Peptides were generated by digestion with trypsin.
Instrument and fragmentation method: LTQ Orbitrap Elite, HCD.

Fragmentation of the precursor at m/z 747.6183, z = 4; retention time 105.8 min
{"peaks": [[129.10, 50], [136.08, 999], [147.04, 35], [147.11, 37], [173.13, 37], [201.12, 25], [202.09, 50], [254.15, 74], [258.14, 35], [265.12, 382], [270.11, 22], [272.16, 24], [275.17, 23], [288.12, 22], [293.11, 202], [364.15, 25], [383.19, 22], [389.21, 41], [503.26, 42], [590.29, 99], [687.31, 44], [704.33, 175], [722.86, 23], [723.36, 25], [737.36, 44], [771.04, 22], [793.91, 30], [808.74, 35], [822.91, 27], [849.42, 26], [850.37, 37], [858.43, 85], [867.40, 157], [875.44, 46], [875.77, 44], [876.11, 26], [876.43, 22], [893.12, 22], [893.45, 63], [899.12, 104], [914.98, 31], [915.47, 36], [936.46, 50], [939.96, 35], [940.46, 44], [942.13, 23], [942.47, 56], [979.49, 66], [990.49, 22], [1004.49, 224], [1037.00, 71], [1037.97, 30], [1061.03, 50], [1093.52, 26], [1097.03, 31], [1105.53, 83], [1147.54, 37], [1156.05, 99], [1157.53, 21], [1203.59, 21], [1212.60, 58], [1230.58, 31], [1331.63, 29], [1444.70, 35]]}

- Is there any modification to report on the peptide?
  Yes. Present: deamidation on Q16.

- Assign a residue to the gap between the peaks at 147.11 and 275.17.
  gap=128.06; residue=glutamine (Q); residue mass=128.06

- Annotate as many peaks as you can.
  147.11: y1 +K
275.17: y2 +Q
389.21: y3 +N
503.26: y4 +N
590.29: y5 +S
704.33: y6 +N
867.40: y7 +Y
979.49: y16²⁺
1037.00: y17²⁺ +D
1105.53: y18²⁺ +H
1156.05: y19²⁺ +T
771.04: y19³⁺
1212.60: y20²⁺ +L
808.74: y20³⁺
899.12: y23³⁺ +ASI
942.13: y24³⁺ +E
293.11: b2 +YE
364.15: b3 +A
915.47: b8
875.44: b15²⁺
939.96: b16²⁺ +Q(deam)
1004.49: b17²⁺ +E
1061.03: b18²⁺ +I
129.10: y1-H2O
258.14: y2-NH3
687.31: y6-NH3
850.37: y7-NH3
1147.54: y19-NH3²⁺
1203.59: y20-H2O²⁺
265.12: a2
173.13: int SI-CO
201.12: int SI
254.15: int ASI-H2O
270.11: int EAS-H2O
272.16: int ASI
288.12: int EAS
136.08: Imm-Y
940.46: b16²⁺ iso1
942.47: y24³⁺ iso1

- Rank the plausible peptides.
  YEASILTHDSSIRYLQ(deam)EIYNSNNQK (prob. 98%)